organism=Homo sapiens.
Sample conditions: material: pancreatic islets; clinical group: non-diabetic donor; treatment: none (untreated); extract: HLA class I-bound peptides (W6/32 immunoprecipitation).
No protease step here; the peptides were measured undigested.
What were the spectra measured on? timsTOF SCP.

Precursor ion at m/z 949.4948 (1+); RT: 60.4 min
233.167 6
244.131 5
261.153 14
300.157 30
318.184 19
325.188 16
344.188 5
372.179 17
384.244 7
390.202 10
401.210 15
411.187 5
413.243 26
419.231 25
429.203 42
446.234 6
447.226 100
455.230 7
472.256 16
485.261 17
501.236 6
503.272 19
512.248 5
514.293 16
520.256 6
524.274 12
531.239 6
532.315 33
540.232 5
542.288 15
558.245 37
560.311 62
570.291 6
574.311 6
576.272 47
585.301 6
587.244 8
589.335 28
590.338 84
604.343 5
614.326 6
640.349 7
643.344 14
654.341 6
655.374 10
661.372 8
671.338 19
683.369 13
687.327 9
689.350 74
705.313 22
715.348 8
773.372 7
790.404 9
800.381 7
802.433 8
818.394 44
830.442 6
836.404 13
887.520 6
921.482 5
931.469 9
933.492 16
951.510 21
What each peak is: 233.167 a2, 300.157 LGE internal, 318.184 b3, 372.179 y3-H2O, 413.243 LGEI internal, 419.231 a4, 429.203 GEIE internal, 447.226 b4, 485.261 y4-H2O, 503.272 y4, 532.315 a5, 542.288 b5-H2O, 560.311 b5, 671.338 b6-H2O, 689.350 b6, 790.404 a7, 800.381 b7-H2O, 802.433 y7, 818.394 b7, 931.469 parent-H2O
Putative peptide: FLGEIEEI, 50%; FLGELEEI, 50%
Measured neutral mass: 948.488 Da